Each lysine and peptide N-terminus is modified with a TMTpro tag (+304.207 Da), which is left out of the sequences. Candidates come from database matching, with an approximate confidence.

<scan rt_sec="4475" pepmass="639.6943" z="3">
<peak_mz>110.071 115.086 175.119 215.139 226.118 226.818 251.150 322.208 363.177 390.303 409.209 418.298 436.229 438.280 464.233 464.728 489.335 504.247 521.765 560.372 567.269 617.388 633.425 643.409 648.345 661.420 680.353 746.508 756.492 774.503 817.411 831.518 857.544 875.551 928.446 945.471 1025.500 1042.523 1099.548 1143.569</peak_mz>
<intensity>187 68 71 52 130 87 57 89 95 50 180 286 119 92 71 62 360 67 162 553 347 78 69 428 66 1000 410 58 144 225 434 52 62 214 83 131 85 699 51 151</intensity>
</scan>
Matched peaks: 110.071 [immonium H]; 175.119 [y1+]; 215.139 [int(TI)]; 226.118 [int(PQ)]; 251.150 [int(HL)]; 363.177 [int(PQH)]; 390.303 [a1+]; 409.209 [y6++]; 418.298 [b1+]; 436.229 [y3+]; 464.728 [y7-NH3++]; 489.335 [b2+]; 521.765 [y8++]; 560.372 [b3+]; 567.269 [y4+]; 633.425 [a4+]; 643.409 [b4-H2O+]; 661.420 [b4+]; 680.353 [y5+]; 746.508 [a5+]; 756.492 [b5-H2O+]; 774.503 [b5+]; 817.411 [y6+]; 857.544 [b6-H2O+]; 875.551 [b6+]; 928.446 [y7-NH3+]; 945.471 [y7+]; 1025.500 [y8-NH3+]; 1042.523 [y8+]; 1143.569 [y9+]
Peptide candidates:
1) LAATITPQHLMFNR, probability 99%
Modified residues: only the fixed ones; Share of listed intensity explained: 91%; Backbone bonds with an ion: 12 of 13; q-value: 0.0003; Observed mass: 1916.061 Da; Order not fixed by the main ion series: F12-N13

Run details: The peptides result from digestion with trypsin. Run on Orbitrap Fusion Lumos.